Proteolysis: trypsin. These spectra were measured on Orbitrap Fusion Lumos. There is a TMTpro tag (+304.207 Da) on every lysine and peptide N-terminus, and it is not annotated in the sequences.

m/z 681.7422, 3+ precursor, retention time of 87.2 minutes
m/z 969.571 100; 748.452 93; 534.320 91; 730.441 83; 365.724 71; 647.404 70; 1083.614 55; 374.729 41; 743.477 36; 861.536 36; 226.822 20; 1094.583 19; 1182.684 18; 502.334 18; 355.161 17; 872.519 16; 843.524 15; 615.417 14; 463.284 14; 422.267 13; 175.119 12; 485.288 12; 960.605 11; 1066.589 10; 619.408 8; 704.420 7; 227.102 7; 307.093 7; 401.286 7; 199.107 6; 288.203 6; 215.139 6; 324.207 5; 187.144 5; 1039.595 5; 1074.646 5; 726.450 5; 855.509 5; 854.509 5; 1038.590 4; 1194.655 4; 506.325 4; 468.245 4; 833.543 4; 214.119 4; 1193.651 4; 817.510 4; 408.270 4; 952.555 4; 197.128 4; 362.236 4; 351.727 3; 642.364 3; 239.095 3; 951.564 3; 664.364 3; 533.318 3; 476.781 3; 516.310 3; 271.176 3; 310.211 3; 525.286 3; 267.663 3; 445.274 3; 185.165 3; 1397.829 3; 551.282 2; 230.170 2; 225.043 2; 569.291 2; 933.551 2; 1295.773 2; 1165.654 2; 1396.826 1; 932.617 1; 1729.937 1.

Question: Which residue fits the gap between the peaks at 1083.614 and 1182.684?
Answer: Here the gap is 99.070, a match for valine (V) with its residue mass of 99.068.

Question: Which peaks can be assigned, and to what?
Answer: 175.12 (y1 +R) | 288.20 (y2 +L) | 401.29 (y3 +L) | 502.33 (y4 +T) | 615.42 (y5 +L) | 743.48 (y6 +Q) | 872.52 (y7 +E) | 969.57 (y8 +P) | 485.29 (y8++) | 1083.61 (y9 +N) | 1182.68 (y10 +V) | 1295.77 (y11 +L) | 1396.83 (y12 +T) | 362.24 (b1 +G) | 463.28 (b2 +T) | 534.32 (b3 +A) | 647.40 (b4 +I) | 748.45 (b5 +T) | 861.54 (b6 +L) | 960.61 (b7 +V) | 1074.65 (b8 +N) | 271.18 (y2-NH3) | 726.45 (y6-NH3) | 854.51 (y7-H2O) | 951.56 (y8-H2O) | 476.78 (y8-NH3++) | 1066.59 (y9-NH3) | 1165.65 (y10-NH3) | 445.27 (b2-H2O) | 516.31 (b3-H2O) | 730.44 (b5-H2O) | 843.52 (b6-H2O) | 506.33 (a3) | 619.41 (a4) | 833.54 (a6) | 187.14 (int IT-CO) | 197.13 (int IT-H2O) | 199.11 (int PE-CO) | 214.12 (int VN) | 215.14 (int IT) | 227.10 (int PE) | 355.16 (int PEQ) | 468.25 (int PEQL) | 569.29 (int PEQLT) | 855.51 (y7-H2O iso1)

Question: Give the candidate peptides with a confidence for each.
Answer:
1) GTAITLVNPEQLTLLR - 99%

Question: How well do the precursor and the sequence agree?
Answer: The calculated m/z is 681.7426, so the error is -0.6 ppm.